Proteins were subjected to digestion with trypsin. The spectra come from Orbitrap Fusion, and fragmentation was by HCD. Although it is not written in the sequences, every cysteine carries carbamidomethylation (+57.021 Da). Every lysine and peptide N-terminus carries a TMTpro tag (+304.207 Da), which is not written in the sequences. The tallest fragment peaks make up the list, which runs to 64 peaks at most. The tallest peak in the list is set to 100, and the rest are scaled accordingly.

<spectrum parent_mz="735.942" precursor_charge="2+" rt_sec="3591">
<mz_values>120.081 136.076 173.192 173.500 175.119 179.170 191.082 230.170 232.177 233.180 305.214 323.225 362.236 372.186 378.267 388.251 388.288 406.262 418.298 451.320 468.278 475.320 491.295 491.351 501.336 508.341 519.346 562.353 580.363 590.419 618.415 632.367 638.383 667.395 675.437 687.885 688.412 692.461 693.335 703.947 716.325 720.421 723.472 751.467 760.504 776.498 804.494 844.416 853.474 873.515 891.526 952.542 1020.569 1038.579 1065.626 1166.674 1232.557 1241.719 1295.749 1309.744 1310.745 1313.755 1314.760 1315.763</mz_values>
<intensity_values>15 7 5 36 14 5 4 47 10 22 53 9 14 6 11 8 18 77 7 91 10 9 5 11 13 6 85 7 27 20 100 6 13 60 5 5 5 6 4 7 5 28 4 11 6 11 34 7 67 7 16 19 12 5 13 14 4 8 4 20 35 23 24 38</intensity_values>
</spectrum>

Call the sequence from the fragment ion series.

Precursor: m/z 735.942; charge: 2+; neutral mass: 1469.869 Da.

y fragments, read from the C-terminus, starting with one water and one proton (19.018):
y1 451.320: +432.302 = K(+304.21)
y2 580.363: +129.043 = E
y3 667.395: +87.032 = S
y4 853.474: +186.079 = W
y5 952.542: +99.068 = V
y6 1065.626: +113.084 = L/I
Subtracting the last y ion from MH+: 405.25 = T with the terminal +304.21

From a start of one proton (1.007), the b ions read from the N-terminal end:
b1 406.262: +405.255 = T with the terminal +304.21
b2 519.346: +113.084 = L/I
b3 618.415: +99.069 = V
b4 804.494: +186.079 = W
b5 891.526: +87.032 = S
b6 1020.569: +129.043 = E
MH+ less water exceeds the last b ion by 432.30, corresponding to K(+304.21)

The peptide assignment is TLVWSEK, for which the calculated mass is 1469.874 Da. The steps do not tell L from I, so the letters chosen there are not shown by the ladders.

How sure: 0.99
Assignments: 451.320: y1, 580.363: y2, 667.395: y3, 853.474: y4, 952.542: y5, 1065.626: y6, 406.262: b1, 519.346: b2, 618.415: b3, 804.494: b4, 891.526: b5, 1020.569: b6, 562.353: y2-H2O, 501.336: b2-H2O, 873.515: b5-H2O, 378.267: a1, 491.351: a2, 590.419: a3, 776.498: a4, 305.214: intact tag